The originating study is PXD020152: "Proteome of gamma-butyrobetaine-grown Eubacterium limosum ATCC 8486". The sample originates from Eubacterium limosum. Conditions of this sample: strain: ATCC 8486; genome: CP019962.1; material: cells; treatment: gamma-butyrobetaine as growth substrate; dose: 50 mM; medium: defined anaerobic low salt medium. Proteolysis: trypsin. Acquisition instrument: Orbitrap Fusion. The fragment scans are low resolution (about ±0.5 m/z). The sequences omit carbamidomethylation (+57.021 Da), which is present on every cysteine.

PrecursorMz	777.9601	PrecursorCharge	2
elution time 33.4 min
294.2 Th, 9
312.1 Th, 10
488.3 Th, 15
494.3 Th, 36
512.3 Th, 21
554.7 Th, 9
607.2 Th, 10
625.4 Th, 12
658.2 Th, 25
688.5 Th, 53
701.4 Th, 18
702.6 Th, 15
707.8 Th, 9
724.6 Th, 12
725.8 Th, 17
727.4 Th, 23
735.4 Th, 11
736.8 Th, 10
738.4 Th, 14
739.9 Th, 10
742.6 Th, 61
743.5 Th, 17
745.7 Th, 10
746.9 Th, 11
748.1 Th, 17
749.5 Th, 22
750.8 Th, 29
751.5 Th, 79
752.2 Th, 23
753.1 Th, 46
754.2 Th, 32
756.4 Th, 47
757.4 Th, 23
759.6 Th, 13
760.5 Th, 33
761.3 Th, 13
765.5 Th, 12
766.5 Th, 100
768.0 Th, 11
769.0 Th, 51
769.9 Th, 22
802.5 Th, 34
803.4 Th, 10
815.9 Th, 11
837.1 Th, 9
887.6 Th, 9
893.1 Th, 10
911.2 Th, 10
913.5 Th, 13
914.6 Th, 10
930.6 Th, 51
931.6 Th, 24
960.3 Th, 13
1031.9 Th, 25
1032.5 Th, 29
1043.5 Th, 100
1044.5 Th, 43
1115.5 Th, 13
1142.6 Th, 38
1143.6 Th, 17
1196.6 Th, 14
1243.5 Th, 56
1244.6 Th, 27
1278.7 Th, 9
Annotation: 1043.5 = y9, 1243.5 = y11, 930.6 = y8, 769.0 = parent-H2O++, 753.1 = b7, 1044.5 = y9 isotope, 1142.6 = y10, 494.3 = b5-H2O, 802.5 = y7, 1244.6 = y11 isotope, 931.6 = y8 isotope, 727.4 = y13++, 512.3 = b5, 701.4 = y6, 1143.6 = y10 isotope, 488.3 = y4, 1196.6 = b11, 625.4 = b6, 735.4 = b7-H2O, 803.4 = y7 isotope, 312.1 = b3, 607.2 = b6-H2O, 294.2 = b3-H2O, 1278.7 = b12-NH3
Top hit: TPLTVIQTNVEVLK (99%)
Cleavages seen: 9 of 13